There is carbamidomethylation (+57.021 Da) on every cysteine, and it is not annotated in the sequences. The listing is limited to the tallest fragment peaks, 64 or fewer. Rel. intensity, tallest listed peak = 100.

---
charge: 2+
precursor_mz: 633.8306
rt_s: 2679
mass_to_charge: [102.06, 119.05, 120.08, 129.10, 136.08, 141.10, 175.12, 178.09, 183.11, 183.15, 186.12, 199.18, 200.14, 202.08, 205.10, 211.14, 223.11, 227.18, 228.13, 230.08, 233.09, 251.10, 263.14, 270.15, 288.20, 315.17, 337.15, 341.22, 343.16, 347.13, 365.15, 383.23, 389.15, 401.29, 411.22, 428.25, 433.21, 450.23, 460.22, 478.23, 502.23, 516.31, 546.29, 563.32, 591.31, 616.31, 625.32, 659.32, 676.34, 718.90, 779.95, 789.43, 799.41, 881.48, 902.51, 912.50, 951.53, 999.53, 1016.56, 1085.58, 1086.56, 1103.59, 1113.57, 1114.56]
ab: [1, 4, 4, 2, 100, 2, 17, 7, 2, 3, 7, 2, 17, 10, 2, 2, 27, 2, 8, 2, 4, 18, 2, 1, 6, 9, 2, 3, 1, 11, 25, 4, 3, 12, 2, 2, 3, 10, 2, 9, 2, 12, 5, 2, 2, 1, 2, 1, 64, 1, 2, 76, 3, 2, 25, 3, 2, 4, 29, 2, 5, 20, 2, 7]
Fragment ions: 136.08 = Imm-Y | 789.43 = y6+ | 676.34 = y5+ | 1016.56 = y8+ | 223.11 = a2+ | 365.15 = b3+ | 902.51 = y7+ | 1103.59 = y9+ | 251.10 = b2+ | 175.12 = y1+ | 200.14 = internal NL-CO | 401.29 = y3+ | 516.31 = y4+ | 347.13 = b3-H2O+ | 450.23 = a4+ | 202.08 = internal SN | 315.17 = internal SNL | 478.23 = b4+ | 228.13 = internal NL | 288.20 = y2+ | 1086.56 = y9-NH3+ | 999.53 = y8-NH3+ | 233.09 = b2-H2O+ | 389.15 = internal LCD | 341.22 = internal NLL | 428.25 = internal SNLL | 625.32 = p-NH3++ | 591.31 = b5+ | 1085.58 = y9-H2O+ | 563.32 = a5+ | 199.18 = internal LL-CO | 227.18 = internal LL | 337.15 = a3+ | 460.22 = b4-H2O+ | 502.23 = internal LLCD | 659.32 = y5-NH3+
Matches: {"YSNLLCDLLR": 0.99}
Modifications: only the fixed ones
Calculated mass: 1265.6438 Da
Backbone bonds with an ion: 9 of 9
Residues the ladder does not order: none

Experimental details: organism=Homo sapiens. The experiment used HCD for fragmentation.